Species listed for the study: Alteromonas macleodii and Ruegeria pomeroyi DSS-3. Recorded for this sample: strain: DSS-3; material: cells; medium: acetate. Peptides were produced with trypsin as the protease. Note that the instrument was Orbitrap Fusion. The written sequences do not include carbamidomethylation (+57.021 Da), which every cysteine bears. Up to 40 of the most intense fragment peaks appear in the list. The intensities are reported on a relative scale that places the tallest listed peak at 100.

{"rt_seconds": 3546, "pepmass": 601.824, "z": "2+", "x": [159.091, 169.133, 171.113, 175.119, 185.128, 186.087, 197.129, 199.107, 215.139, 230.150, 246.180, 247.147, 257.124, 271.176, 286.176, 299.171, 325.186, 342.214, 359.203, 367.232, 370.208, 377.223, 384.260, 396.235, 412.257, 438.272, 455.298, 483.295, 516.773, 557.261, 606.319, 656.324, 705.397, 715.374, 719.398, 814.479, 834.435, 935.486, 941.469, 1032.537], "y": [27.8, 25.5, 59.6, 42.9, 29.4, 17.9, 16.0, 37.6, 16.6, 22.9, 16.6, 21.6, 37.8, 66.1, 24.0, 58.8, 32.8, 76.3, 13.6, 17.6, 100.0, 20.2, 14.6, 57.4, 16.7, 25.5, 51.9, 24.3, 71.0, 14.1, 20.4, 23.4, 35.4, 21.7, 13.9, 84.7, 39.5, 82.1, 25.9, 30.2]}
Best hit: AVPTETQVMVK
How sure: 99%
Other candidates: none close
Elemental formula: C52H91N13O17S
Monoisotopic mass: 1201.6377 Da
Bond coverage: 6 of 10
Protein: GTP cyclohydrolase FolE2 (folE2, Q5LTR1)
Neutral mass: 1201.633 Da
Order not fixed by the main ion series: A1-V2, T6-V8, V10-K11
Peak annotations:
| m/z | ion |
|---|---|
| 246.180 | y2 |
| 377.223 | y3 |
| 705.397 | y6 |
| 834.435 | y7 |
| 935.486 | y8 |
| 1032.537 | y9 |
| 516.773 | y9++ |
| 171.113 | b2 |
| 656.324 | PTETQV internal |